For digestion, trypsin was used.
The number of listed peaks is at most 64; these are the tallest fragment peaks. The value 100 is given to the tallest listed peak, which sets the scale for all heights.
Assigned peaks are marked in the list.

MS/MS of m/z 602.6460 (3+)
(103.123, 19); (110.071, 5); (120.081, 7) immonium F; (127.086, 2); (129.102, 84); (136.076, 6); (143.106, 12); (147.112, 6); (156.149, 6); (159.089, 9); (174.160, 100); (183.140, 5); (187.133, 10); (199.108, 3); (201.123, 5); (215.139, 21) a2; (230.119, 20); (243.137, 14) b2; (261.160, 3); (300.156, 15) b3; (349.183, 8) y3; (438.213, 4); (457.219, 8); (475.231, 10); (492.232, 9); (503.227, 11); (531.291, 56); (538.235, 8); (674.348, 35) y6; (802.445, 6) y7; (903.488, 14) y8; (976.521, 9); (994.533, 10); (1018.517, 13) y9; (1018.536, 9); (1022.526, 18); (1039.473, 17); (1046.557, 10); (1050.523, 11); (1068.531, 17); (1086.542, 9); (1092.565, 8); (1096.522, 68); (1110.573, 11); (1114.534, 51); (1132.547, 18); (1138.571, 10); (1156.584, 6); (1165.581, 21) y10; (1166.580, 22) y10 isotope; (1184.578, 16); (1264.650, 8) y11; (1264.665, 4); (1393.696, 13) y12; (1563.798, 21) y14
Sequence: LEGIEVFDTKPLDSSR
Match confidence: high, 99%
Other possibilities: nothing close
PTMs: none
Formula: C79H128N20O28
Bonds covered: 10 of 15
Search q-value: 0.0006
Order not shown by the fragments: L1-E2, P11-D13, S14-R16